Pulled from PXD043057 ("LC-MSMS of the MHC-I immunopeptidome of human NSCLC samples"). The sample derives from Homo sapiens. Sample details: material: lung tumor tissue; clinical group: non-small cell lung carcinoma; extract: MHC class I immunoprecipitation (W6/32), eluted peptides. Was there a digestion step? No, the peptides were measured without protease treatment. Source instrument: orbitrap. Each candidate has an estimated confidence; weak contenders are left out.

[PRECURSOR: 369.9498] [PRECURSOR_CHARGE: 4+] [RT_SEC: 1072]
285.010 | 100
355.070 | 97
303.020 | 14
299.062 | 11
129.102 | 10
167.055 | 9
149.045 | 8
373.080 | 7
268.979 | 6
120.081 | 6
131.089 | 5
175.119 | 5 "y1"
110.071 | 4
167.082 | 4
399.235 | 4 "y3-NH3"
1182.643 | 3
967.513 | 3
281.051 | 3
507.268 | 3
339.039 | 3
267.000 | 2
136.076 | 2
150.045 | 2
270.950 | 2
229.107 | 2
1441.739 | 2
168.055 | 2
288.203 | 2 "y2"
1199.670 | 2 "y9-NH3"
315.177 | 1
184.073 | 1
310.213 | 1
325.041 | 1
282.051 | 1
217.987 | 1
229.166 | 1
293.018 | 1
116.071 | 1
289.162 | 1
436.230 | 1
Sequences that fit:
* EMQKRKEMQLR (low, 60%)
Measured neutral mass: 1475.770 Da